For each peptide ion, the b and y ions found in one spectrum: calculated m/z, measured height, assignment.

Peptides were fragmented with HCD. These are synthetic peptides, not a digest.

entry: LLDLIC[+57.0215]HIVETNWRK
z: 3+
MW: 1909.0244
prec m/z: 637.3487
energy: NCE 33
Product m/z   Rel. Int. (%) assignment
147.113       5.8           y1
227.175       23.5          b2
342.202       35.7          b3
352.696       1.9           y5(2+)
455.286       2.7           b4
466.751       1.5           y7(2+)
489.293       3.8           y3
591.823       18.5          y9(2+)
603.336       6.2           y4
671.838       35.4          y10(2+)
704.384       13.5          y5
728.380       24.4          y11(2+)
784.922       21.7          y12(2+)
833.426       28.3          y6
842.435       100.0         y13(2+)
898.977       31.9          y14(2+)
932.495       39.3          y7
978.544       1.8           b8
1045.579      20.9          y8
1182.638      13.3          y9
1342.668      8.5           y10
1455.753      1.8           y11
$$$$

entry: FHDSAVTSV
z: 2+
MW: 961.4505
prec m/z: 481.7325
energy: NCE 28
Product m/z   Rel. Int. (%) assignment
118.086       42.3          y1
205.118       100.0         y2
285.135       26.1          b2
306.166       15.6          y3
329.153       2.1           b6(2+)
379.677       5.6           b7(2+)
400.162       12.9          b3
405.234       0.6           y4
423.193       1.0           b8(2+)
487.194       9.0           b4
558.231       62.7          b5
657.299       81.0          b6
758.347       31.6          b7
845.379       15.1          b8
$$$$

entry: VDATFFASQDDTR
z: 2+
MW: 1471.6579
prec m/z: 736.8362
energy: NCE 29
Product m/z   Rel. Int. (%) assignment
175.119       4.7           y1
215.103       46.1          b2
276.167       41.8          y2
286.140       31.9          b3
361.159       0.4           y6(2+)
387.187       21.2          b4
391.194       9.5           y3
396.678       0.3           y7(2+)
470.212       3.2           y8(2+)
506.221       8.7           y4
534.256       9.3           b5
543.746       4.2           y9(2+)
594.270       1.5           y10(2+)
629.789       1.1           y11(2+)
634.279       14.2          y5
681.324       3.4           b6
687.302       0.4           y12(2+)
721.311       62.5          y6
752.361       2.0           b7
792.348       82.7          y7
839.393       0.3           b8
939.417       100.0         y8
967.452       0.2           b9
1086.485      49.1          y9
1187.533      18.0          y10
1197.506      0.3           b11
1258.570      7.8           y11
1373.597      4.4           y12
$$$$

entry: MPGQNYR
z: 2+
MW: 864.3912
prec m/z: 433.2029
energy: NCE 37
Product m/z   Rel. Int. (%) assignment
175.119       12.4          y1
229.101       1.2           b2
286.122       0.8           b3
290.646       0.2           y4(2+)
338.182       5.0           y2
367.683       25.5          y6(2+)
452.225       10.8          y3
528.224       0.2           b5
580.284       16.2          y4
637.305       100.0         y5
734.358       55.7          y6
$$$$

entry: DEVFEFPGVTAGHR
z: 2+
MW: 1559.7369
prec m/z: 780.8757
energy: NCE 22
Product m/z   Rel. Int. (%) assignment
175.119       2.7           y1
245.077       19.7          b2
312.178       0.8           y2
344.145       27.4          b3
369.199       3.1           y3
397.717       2.0           y8(2+)
440.236       3.1           y4
471.251       6.2           y9(2+)
491.214       13.0          b4
535.773       2.0           y10(2+)
541.284       9.8           y5
609.307       25.1          y11(2+)
620.256       27.0          b5
640.353       1.5           y6
658.841       15.5          y12(2+)
697.374       5.0           y7
723.362       5.1           y13(2+)
767.325       23.1          b6
794.427       100.0         y8
864.377       1.5           b7
921.399       0.7           b8
941.495       30.9          y9
1020.467      2.8           b9
1070.538      15.7          y10
1121.515      0.7           b10
1217.606      10.8          y11
1386.632      0.7           b13
$$$$

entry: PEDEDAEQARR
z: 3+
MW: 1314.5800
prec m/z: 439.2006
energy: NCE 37
Product m/z   Rel. Int. (%) assignment
175.119       33.2          y1
227.103       9.3           b2
265.662       18.5          y4(2+)
330.183       4.6           y5(2+)
342.130       7.0           b3
365.701       100.0         y6(2+)
402.257       3.5           y3
423.215       20.4          y7(2+)
487.736       47.8          y8(2+)
530.316       3.5           y4
545.250       46.8          y9(2+)
586.199       2.5           b5
609.771       55.7          y10(2+)
657.236       1.4           b6
659.358       4.1           y5
730.395       2.8           y6
845.422       1.5           y7
$$$$

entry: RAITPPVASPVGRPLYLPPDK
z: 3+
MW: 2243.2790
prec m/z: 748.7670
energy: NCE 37
Product m/z   Rel. Int. (%) assignment
147.113       21.0          y1
221.642       1.2           b4(2+)
228.146       1.1           b2
262.140       11.2          y2
270.169       22.5          b5(2+)
318.695       19.8          b6(2+)
341.230       4.2           b3
359.193       45.7          y3
368.229       4.7           b7(2+)
403.748       4.3           b8(2+)
442.277       31.2          b4
447.264       3.1           b9(2+)
456.245       100.0         y4
539.330       1.8           b5
569.329       3.4           y5
651.886       16.7          b13(2+)
676.390       2.6           y12(2+)
700.412       3.3           b14(2+)
719.906       1.7           y13(2+)
732.393       1.4           y6
735.451       17.5          b7
756.954       18.7          b15(2+)
806.488       12.3          b8
838.486       81.6          b16(2+)
893.520       14.2          b9
895.028       68.8          b17(2+)
902.012       1.8           y17(2+)
942.529       2.1           y8
943.554       3.1           b18(2+)
1049.594      11.6          b20(2+)
1089.641      2.1           b11
1146.663      1.4           b12
1155.652      2.2           y10
1254.720      1.4           y11
1351.773      7.5           y12
1438.805      2.5           y13
1509.842      3.2           y14
$$$$

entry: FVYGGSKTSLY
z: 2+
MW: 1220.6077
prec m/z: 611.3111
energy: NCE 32
Product m/z   Rel. Int. (%) assignment
182.081       43.5          y1
247.144       76.7          b2
295.165       8.2           y2
410.207       3.7           b3
467.229       2.3           b4
483.245       1.7           y4
488.243       4.2           y9(2+)
611.340       12.3          y5
698.372       6.4           y6
739.377       1.8           b7
755.393       21.4          y7
812.415       71.1          y8
840.425       2.8           b8
927.457       11.0          b9
975.478       100.0         y9
1040.541      4.7           b10
1074.547      5.1           y10
$$$$

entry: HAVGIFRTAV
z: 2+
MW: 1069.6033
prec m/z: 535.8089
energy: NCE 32
Product m/z   Rel. Int. (%) assignment
118.086       1.7           y1
189.123       1.5           y2
209.103       82.4          b2
308.172       11.8          b3
365.193       2.3           b4
441.751       3.1           b8(2+)
446.272       1.5           y4
477.269       5.8           b9(2+)
478.277       3.4           b5
593.341       7.5           y5
625.346       1.0           b6
706.425       3.6           y6
763.446       56.8          y7
862.515       100.0         y8
933.552       64.6          y9
$$$$

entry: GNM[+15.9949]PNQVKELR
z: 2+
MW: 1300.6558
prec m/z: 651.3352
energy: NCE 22
Product m/z   Rel. Int. (%) assignment
172.072       5.3           b2
175.119       6.1           y1
288.203       50.5          y2
319.107       47.0          b3
417.246       13.2          y3
492.285       30.8          y8(2+)
545.341       13.2          y4
565.803       37.4          y9(2+)
644.409       3.7           y5
983.563       100.0         y8
1014.467      31.6          b9
$$$$

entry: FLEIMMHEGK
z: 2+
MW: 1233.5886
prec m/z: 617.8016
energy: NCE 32
Product m/z   Rel. Int. (%) assignment
147.113       9.8           y1
204.134       11.8          y2
261.160       65.9          b2
333.177       12.2          y3
366.662       1.7           y6(2+)
390.202       40.3          b3
423.204       5.3           y7(2+)
470.236       43.5          y4
487.725       6.6           y8(2+)
503.286       4.3           b4
544.267       13.9          y9(2+)
601.276       32.9          y5
634.327       1.4           b5
732.317       64.1          y6
845.401       55.6          y7
902.426       1.2           b7
974.443       100.0         y8
1031.469      1.6           b8
1087.527      13.1          y9
$$$$

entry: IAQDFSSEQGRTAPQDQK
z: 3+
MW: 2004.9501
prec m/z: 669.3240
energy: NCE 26
Product m/z   Rel. Int. (%) assignment
147.113       4.8           y1
185.128       35.8          b2
275.171       24.8          y2
313.187       15.9          b3
390.198       2.8           y3
428.214       12.8          b4
500.762       3.6           y9(2+)
564.791       9.2           y10(2+)
615.310       17.6          y5
629.313       7.5           y11(2+)
672.829       26.1          y12(2+)
716.345       65.6          y13(2+)
789.879       56.8          y14(2+)
847.392       100.0         y15(2+)
911.422       71.0          y16(2+)
930.430       5.7           b17(2+)
946.940       70.5          y17(2+)
$$$$

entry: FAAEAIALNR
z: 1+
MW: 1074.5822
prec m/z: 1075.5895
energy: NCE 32
Product m/z   Rel. Int. (%) assignment
175.119       100.0         y1
219.113       17.7          b2
290.150       23.6          b3
419.193       26.8          b4
473.283       22.4          y4
490.230       76.3          b5
603.314       36.4          b6
657.404       90.0          y6
674.351       38.1          b7
$$$$